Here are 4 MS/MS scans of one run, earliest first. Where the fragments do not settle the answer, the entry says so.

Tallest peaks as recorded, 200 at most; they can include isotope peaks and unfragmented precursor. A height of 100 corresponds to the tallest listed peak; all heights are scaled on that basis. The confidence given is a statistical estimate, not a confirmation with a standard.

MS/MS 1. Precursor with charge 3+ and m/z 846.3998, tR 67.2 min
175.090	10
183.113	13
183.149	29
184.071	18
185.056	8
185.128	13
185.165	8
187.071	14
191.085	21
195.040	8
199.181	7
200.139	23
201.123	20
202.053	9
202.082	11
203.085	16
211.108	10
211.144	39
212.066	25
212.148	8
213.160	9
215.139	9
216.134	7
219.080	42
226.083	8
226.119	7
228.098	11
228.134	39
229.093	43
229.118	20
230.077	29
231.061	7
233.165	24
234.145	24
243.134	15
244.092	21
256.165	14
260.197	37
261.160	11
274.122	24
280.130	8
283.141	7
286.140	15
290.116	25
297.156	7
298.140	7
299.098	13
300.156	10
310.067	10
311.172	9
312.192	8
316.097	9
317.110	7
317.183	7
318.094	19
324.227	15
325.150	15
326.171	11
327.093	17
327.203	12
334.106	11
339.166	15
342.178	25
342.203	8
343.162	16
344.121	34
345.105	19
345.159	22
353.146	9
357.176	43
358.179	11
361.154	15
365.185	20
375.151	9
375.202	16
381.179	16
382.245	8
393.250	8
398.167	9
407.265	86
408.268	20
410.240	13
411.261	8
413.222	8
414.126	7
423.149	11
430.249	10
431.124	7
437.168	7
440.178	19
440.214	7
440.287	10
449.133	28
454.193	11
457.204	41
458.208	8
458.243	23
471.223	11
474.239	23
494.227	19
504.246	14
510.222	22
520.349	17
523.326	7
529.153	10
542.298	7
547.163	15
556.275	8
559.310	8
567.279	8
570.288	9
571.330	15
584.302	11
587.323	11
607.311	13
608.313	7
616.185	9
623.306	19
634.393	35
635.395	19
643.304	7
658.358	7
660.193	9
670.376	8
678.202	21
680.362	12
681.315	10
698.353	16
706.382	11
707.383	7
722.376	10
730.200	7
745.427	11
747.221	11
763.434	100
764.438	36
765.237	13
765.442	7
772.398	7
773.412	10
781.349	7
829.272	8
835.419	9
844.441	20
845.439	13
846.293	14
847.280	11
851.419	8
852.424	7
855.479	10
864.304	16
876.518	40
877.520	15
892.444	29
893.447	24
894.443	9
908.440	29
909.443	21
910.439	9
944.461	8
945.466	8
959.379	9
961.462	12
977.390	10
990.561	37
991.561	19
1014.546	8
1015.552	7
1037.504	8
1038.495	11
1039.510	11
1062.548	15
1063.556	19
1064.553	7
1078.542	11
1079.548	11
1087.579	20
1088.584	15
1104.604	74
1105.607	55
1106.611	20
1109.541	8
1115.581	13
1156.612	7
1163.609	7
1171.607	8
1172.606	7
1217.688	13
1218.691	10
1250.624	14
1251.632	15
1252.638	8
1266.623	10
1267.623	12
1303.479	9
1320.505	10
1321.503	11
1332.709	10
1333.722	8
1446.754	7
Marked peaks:
a2: 191.085
b2: 219.080
y2: 260.197
int NN[Deamidated]S-H2O: 299.098
b3-H2O: 316.097
int NN[Deamidated]S: 317.110
int SDD: 318.094
int VLN: 327.203
b3: 334.106
int NIE-H2O: 339.166
int LNN: 342.178
int NDI: 343.162
int NND: 344.121
int DDN: 345.105
int NIE: 357.176
int NIE M+1: 358.179
int NIF: 375.202
y3: 407.265
y3 M+1: 408.268
y7-NH3++: 430.249
b4-H2O: 431.124
b4: 449.133
int LNND: 457.204
int LNND M+1: 458.208
int NNIE: 471.223
int ENIF: 504.246
y4: 520.349
y5: 634.393
y5 M+1: 635.395
b6-H2O: 660.193
b6: 678.202
y6-H2O: 745.427
b7-H2O: 747.221
y6: 763.434
y6 M+1: 764.438
b7: 765.237
y6 M+2: 765.442
b8: 864.304
y7: 876.518
y7 M+1: 877.520
b9-H2O: 959.379
b9: 977.390
y8: 990.561
y8 M+1: 991.561
y9-NH3: 1087.579
y9-NH3 M+1: 1088.584
y9: 1104.604
y9 M+1: 1105.607
y9 M+2: 1106.611
y10: 1217.688
y10 M+1: 1218.691
b12-NH3: 1303.479
b12: 1320.505
b12 M+1: 1321.503
y11: 1332.709
y11 M+1: 1333.722
y12: 1446.754
Candidate peptides: {"MSDDNN[Deamidated]SVLNNDINNIENIFIK": "65%", "MSDDN[Deamidated]NSVLNNDINNIENIFIK": "30%"}
The peaks do not settle the modification site.
Protein match: Exported protein, putative phage protein (VSAL_I1922, B6EGM7)
Taxon: Aliivibrio salmonicida

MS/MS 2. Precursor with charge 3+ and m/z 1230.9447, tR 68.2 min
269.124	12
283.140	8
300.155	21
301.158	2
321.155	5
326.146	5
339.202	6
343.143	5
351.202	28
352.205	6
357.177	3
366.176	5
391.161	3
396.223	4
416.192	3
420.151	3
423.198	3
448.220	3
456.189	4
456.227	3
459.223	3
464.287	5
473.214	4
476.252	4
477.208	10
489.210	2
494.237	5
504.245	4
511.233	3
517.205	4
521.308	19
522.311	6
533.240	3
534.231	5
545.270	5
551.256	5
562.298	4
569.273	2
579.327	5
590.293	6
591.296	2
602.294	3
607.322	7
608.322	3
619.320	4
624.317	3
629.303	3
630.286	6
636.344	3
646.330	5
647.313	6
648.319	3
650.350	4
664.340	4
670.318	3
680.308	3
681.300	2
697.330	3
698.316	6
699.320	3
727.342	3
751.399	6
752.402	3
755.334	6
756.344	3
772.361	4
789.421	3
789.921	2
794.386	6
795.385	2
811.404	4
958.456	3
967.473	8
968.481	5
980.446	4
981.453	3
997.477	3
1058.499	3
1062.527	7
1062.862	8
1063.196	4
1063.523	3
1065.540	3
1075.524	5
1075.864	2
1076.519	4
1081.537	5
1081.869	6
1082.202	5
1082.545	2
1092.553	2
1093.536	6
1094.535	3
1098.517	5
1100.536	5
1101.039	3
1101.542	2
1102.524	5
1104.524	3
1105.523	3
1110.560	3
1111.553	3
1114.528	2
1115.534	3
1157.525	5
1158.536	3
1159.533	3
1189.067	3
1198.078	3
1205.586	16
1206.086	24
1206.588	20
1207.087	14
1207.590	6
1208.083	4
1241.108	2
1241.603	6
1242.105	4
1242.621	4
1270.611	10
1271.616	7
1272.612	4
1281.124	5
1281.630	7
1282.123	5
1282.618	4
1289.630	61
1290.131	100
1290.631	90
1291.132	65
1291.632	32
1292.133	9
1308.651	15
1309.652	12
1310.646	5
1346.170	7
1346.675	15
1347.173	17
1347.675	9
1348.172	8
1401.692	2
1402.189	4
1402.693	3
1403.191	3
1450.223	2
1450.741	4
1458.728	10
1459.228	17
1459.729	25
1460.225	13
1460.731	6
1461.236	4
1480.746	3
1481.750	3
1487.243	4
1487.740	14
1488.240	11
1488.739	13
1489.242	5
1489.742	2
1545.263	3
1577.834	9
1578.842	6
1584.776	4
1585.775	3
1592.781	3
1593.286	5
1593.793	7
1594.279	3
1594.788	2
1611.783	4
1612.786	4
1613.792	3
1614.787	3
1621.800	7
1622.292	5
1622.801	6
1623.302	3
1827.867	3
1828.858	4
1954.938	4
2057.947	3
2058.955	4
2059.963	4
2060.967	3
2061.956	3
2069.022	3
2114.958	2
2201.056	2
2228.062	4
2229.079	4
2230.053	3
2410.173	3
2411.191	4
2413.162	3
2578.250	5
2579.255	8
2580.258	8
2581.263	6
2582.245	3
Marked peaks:
int GPN: 269.124
int GPQ: 283.140
b3: 300.155
b3 M+1: 301.158
int GPNG: 326.146
int PQL: 339.202
int PNM: 343.143
y3: 351.202
y3 M+1: 352.205
int PNGP: 366.176
int GPQL: 396.223
int FGPN: 416.192
int PNML: 456.227
y4: 464.287
a5: 476.252
int PNGPQ: 494.237
b5: 504.245
int PAPNM: 511.233
y5: 521.308
y5 M+1: 522.311
int PNGPQL: 607.322
int PNGPQL M+1: 608.322
int PAPNML: 624.317
y6: 650.350
b7-H2O: 697.330
b7-NH3: 698.316
b7-NH3 M+1: 699.320
y7: 751.399
y7 M+1: 752.402
b8-NH3: 755.334
b8-NH3 M+1: 756.344
b8: 772.361
y14++: 789.421
y14++ M+1: 789.921
y9: 967.473
y9 M+1: 968.481
b10-NH3: 980.446
b10-NH3 M+1: 981.453
b10: 997.477
b11-H2O: 1092.553
b11-NH3: 1093.536
b11-NH3 M+1: 1094.535
y10: 1098.517
b11: 1110.560
y21++: 1205.586
y21++ M+1: 1206.086
y21++ M+2: 1206.588
y21++ M+3: 1207.087
y22++: 1241.108
y22++ M+1: 1241.603
y22++ M+2: 1242.105
y23-NH3++: 1281.124
y23-NH3++ M+1: 1281.630
y23-NH3++ M+2: 1282.123
y23-NH3++ M+3: 1282.618
y23++: 1289.630
y23++ M+1: 1290.131
y23++ M+2: 1290.631
y23++ M+3: 1291.132
y12: 1308.651
y12 M+1: 1309.652
y12 M+2: 1310.646
y24++: 1346.170
y24++ M+1: 1346.675
y24++ M+2: 1347.173
y24++ M+3: 1347.675
y25-NH3++: 1401.692
y25-NH3++ M+1: 1402.189
y25-NH3++ M+2: 1402.693
y25-NH3++ M+3: 1403.191
y26-NH3++: 1450.223
y26++: 1458.728
y26++ M+1: 1459.228
y26++ M+2: 1459.729
y26++ M+3: 1460.225
y27++: 1487.243
y27++ M+1: 1487.740
y27++ M+2: 1488.240
y27++ M+3: 1488.739
y14: 1577.834
y14 M+1: 1578.842
y29++: 1592.781
y29++ M+1: 1593.286
y29++ M+2: 1593.793
y17: 1954.938
y21: 2410.173
y21 M+1: 2411.191
y23: 2578.250
y23 M+1: 2579.255
y23 M+2: 2580.258
y23 M+3: 2581.263
Candidate peptides: {"GELFGPNGPQLPAPNMLMMDRIPLMSETEGLFGK selected as M+3": "99%"}
Modified residues: none
Bond coverage: 18 of 33
Protein match: 3-hydroxydecanoyl-[acyl-carrier-protein] dehydratase (fabA, B6ELS3)
Taxon: Aliivibrio salmonicida
Stretches of unproven order: G1-L3, F4-G5, P6-N7, P9-Q10, P14-L17, M18-D20, R21-I22, P23-L24, S26-E27, F32-K34

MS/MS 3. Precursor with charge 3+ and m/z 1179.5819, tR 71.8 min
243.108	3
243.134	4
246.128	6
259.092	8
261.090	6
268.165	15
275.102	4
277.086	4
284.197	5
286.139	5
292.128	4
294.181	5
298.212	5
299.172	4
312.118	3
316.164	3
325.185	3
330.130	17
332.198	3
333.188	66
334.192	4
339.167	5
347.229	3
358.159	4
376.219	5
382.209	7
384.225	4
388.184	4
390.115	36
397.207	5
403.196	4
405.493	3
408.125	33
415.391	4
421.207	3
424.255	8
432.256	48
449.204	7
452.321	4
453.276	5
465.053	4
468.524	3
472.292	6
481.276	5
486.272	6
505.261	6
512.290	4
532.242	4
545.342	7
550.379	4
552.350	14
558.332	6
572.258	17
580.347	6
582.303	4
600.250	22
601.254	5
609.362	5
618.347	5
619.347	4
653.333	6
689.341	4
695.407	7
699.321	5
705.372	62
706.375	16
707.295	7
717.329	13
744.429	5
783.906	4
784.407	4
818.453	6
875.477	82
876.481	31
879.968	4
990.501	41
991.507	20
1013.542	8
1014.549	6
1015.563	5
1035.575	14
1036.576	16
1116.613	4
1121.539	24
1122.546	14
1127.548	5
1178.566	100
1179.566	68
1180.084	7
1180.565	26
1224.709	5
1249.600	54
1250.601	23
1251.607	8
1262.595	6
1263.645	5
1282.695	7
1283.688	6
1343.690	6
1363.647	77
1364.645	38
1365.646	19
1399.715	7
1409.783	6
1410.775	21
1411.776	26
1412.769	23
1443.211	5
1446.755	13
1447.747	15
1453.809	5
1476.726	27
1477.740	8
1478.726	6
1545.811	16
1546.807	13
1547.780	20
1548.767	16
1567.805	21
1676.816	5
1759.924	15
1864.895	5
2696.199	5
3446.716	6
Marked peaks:
int NAG: 243.108
int IE: 243.134
int EE: 259.092
b2: 261.090
int GVE: 286.139
int AIN: 299.172
int EEA-H2O: 312.118
y3-NH3: 316.164
int EEA: 330.130
y3: 333.188
y3 M+1: 334.192
int VEE: 358.159
b3-H2O: 390.115
b3: 408.125
int PIVN: 424.255
y4: 432.256
int EYGV: 449.204
int KPLI: 452.321
int IC[Carbamidomethyl]IV: 486.272
y5: 545.342
int PIVNK: 552.350
b5-H2O: 600.250
b5-H2O M+1: 601.254
b6-CH4SO: 653.333
a6: 689.341
b6-H2O: 699.321
y6: 705.372
y6 M+1: 706.375
b6: 717.329
y7: 818.453
y8: 875.477
y8 M+1: 876.481
y9: 990.501
y9 M+1: 991.507
y10: 1121.539
y10 M+1: 1122.546
y12: 1249.600
y12 M+1: 1250.601
y12 M+2: 1251.607
b11: 1282.695
b11 M+1: 1283.688
y13: 1363.647
y13 M+1: 1364.645
y13 M+2: 1365.646
y14: 1476.726
y14 M+1: 1477.740
y15: 1547.780
y16: 1676.816
Candidate peptides: {"EMM[Oxidation]PIVNKPLIEYGVEEAINAGMDGIC[Carbamidomethyl]IVTGR selected as M+1": "85%", "EM[Oxidation]MPIVNKPLIEYGVEEAINAGMDGIC[Carbamidomethyl]IVTGR selected as M+1": "10%"}
The peaks do not settle the modification site.
Modified residues: oxidation on M3 and carbamidomethylation on C27
Bond coverage: 17 of 31
Protein match: UTP--glucose-1-phosphate uridylyltransferase (galU, B6EM52)
Taxon: Aliivibrio salmonicida
Stretches of unproven order: E1-M2, P4-V6, N7-I11, E12-E16, A21-G22, T30-R32

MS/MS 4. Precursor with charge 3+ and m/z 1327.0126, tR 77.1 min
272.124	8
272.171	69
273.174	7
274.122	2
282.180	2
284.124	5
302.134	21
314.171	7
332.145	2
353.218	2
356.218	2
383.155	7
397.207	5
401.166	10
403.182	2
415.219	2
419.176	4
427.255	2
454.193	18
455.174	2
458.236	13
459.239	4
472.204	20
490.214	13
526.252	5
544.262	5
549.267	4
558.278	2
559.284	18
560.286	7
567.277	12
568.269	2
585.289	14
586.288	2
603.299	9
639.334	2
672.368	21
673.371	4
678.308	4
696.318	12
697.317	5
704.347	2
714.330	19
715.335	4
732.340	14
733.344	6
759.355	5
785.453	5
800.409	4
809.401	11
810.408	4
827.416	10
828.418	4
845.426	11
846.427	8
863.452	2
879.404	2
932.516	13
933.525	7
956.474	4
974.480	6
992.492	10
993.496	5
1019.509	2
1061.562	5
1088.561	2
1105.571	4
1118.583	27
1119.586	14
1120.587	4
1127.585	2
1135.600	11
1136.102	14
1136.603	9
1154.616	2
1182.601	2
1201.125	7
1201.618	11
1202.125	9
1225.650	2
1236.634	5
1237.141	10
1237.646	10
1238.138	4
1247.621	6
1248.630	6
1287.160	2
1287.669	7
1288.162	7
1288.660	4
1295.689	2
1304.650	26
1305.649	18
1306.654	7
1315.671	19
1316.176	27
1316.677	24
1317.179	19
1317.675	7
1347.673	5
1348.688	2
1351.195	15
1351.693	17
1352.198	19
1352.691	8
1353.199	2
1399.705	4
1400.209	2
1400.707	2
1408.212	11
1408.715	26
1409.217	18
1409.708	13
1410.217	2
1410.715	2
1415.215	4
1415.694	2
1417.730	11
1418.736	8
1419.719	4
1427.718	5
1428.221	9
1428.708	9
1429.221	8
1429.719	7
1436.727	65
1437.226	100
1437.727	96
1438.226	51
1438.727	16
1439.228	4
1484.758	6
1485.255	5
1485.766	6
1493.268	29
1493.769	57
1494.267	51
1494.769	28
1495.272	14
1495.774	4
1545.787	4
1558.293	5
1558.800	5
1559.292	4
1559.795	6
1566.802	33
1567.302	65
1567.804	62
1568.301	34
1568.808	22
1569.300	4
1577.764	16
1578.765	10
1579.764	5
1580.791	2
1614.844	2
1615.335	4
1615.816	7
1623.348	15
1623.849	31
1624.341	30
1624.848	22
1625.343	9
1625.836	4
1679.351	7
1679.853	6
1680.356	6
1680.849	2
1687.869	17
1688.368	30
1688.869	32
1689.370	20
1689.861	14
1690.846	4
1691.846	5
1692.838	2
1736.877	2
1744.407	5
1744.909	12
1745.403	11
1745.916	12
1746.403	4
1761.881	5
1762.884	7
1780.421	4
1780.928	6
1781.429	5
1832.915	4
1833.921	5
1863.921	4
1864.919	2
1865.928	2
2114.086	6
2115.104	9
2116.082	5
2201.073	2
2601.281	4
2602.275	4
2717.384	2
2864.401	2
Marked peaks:
b3-H2O: 272.124
y2: 272.171
y2 M+1: 273.174
int LC[Carbamidomethyl]: 274.122
int PLA: 282.180
int GEP: 284.124
int TEA: 302.134
int EAL: 314.171
int TTE: 332.145
int PLAA: 353.218
int LEL: 356.218
b4-H2O: 401.166
int TTEA: 403.182
int TEAL: 415.219
b4: 419.176
int ALEL: 427.255
y4: 458.236
y4 M+1: 459.239
b5-H2O: 472.204
b5: 490.214
y5: 559.284
y5 M+1: 560.286
b6-H2O: 585.289
b6-H2O M+1: 586.288
b6: 603.299
y6: 672.368
y6 M+1: 673.371
a7: 704.347
b7-H2O: 714.330
b7-H2O M+1: 715.335
b7: 732.340
b7 M+1: 733.344
y7: 785.453
b8-H2O: 827.416
b8-H2O M+1: 828.418
b8: 845.426
b8 M+1: 846.427
y8: 932.516
y8 M+1: 933.525
b9-H2O: 974.480
b9: 992.492
b9 M+1: 993.496
y9: 1061.562
b10: 1105.571
y10: 1118.583
y10 M+1: 1119.586
y10 M+2: 1120.587
y21++: 1135.600
y21++ M+1: 1136.102
y21++ M+2: 1136.603
y22++: 1201.125
y22++ M+1: 1201.618
y22++ M+2: 1202.125
y23++: 1236.634
y23++ M+1: 1237.141
y23++ M+2: 1237.646
y23++ M+3: 1238.138
y11: 1247.621
y11 M+1: 1248.630
y24++: 1287.160
y24++ M+1: 1287.669
y24++ M+2: 1288.162
y24++ M+3: 1288.660
y12: 1304.650
y12 M+1: 1305.649
y12 M+2: 1306.654
y25++: 1315.671
y25++ M+1: 1316.176
y25++ M+2: 1316.677
y25++ M+3: 1317.179
b13: 1347.673
b13 M+1: 1348.688
y26++: 1351.195
y26++ M+1: 1351.693
y26++ M+2: 1352.198
y26++ M+3: 1352.691
y13-H2O: 1399.705
y13-H2O M+1: 1400.707
y27++: 1408.212
y27++ M+1: 1408.715
y27++ M+2: 1409.217
y27++ M+3: 1409.708
y13: 1417.730
y13 M+1: 1418.736
y28-H2O++: 1427.718
y28-H2O++ M+1: 1428.221
y28++: 1436.727
y28++ M+1: 1437.226
y28++ M+2: 1437.727
y28++ M+3: 1438.226
y29-NH3++: 1484.758
y29-NH3++ M+1: 1485.255
y29-NH3++ M+2: 1485.766
y29++: 1493.268
y29++ M+1: 1493.769
y29++ M+2: 1494.267
y29++ M+3: 1494.769
y30-NH3++: 1558.293
y30-NH3++ M+1: 1558.800
y30-NH3++ M+2: 1559.292
y30-NH3++ M+3: 1559.795
y30++: 1566.802
y30++ M+1: 1567.302
y30++ M+2: 1567.804
y30++ M+3: 1568.301
y14: 1577.764
y14 M+1: 1578.765
y14 M+2: 1579.764
y31-NH3++: 1614.844
y31-NH3++ M+1: 1615.335
y31++: 1623.348
y31++ M+1: 1623.849
y31++ M+2: 1624.341
y31++ M+3: 1624.848
y32-NH3++: 1679.351
y32-NH3++ M+1: 1679.853
y32-NH3++ M+2: 1680.356
y32-NH3++ M+3: 1680.849
y32++: 1687.869
y32++ M+1: 1688.368
y32++ M+2: 1688.869
y32++ M+3: 1689.370
y33++: 1744.407
y33++ M+1: 1744.909
y33++ M+2: 1745.403
y33++ M+3: 1745.916
y16: 1761.881
y16 M+1: 1762.884
y17: 1832.915
y17 M+1: 1833.921
b18: 1863.921
b18 M+1: 1864.919
b18 M+2: 1865.928
y20: 2114.086
y20 M+1: 2115.104
Candidate peptides: {"STTEALELFLGNAGTAMRPLAAALC[Carbamidomethyl]LGEGEFILTGEPR selected as M+2": "99%"}
Modified residues: carbamidomethylation on C25
Bond coverage: 29 of 37
Protein match: 3-phosphoshikimate 1-carboxyvinyltransferase (aroA, B6EIX8)
Taxon: Aliivibrio salmonicida
Stretches of unproven order: S1-E4, P19-A21, A23-L24, G35-E36, P37-R38

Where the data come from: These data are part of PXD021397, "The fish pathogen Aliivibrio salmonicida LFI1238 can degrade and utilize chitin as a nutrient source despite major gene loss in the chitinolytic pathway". Sample from Aliivibrio salmonicida LFI1238. Sample details: strain: LFI1238; medium: minimal medium with 1% beta-chitin as sole carbon source; time: mid-exponential phase. Proteolysis: trypsin. Which instrument and fragmentation? Q Exactive and HCD.